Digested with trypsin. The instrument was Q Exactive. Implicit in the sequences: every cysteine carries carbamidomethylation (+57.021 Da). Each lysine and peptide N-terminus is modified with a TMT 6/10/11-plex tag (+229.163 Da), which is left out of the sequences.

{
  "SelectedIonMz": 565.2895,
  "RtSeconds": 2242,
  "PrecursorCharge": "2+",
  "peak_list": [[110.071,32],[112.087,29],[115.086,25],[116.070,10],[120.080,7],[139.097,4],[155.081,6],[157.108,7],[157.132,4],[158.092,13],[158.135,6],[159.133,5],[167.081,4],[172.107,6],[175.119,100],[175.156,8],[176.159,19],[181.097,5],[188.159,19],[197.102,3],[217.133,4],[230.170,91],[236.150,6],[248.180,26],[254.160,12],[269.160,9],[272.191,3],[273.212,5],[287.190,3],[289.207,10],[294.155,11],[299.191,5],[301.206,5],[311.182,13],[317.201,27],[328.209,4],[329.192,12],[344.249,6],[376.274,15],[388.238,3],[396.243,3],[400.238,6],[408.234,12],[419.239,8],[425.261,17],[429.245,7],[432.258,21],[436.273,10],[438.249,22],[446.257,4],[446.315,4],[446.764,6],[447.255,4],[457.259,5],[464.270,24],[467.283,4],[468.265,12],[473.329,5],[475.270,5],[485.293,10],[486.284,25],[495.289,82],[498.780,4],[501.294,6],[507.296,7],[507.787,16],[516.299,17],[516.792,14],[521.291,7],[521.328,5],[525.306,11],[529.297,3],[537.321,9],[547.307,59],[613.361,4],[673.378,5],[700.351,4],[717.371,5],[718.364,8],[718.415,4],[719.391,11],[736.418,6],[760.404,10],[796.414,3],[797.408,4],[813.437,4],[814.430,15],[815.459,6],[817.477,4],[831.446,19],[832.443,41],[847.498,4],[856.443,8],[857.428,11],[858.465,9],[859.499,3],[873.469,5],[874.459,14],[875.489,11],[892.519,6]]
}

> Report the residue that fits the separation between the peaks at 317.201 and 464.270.
Taking the difference yields 147.069, in agreement with phenylalanine (F), residue mass 147.068.

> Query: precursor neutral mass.
1128.564 Da, i.e. (m/z − 1.00728) × 2.

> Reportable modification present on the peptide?
The answer is yes: phosphorylation on T3.

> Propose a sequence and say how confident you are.
SFT[+79.9663]PGRR
ID confidence: 95%

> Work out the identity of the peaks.
175.119 (y1) | 388.238 (y3) | 485.293 (y4) | 317.201 (b1) | 464.270 (b2) | 157.108 (y1-H2O) | 158.092 (y1-NH3) | 467.283 (y4-H2O) | 468.265 (y4-NH3) | 446.257 (b2-H2O) | 547.307 (b3-H3PO4) | 429.245 (b6-H3PO4++) | 289.207 (a1) | 436.273 (a2) | 516.299 (p-H3PO4++) | 311.182 (int. PGR) | 112.087 (Imm-R-NH3) | 120.080 (Imm-F) | 230.170 (whole tag)

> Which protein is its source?
Pleckstrin homology domain-containing family G member 2 (PLEKHG2, Q9H7P9), residues 458 to 464.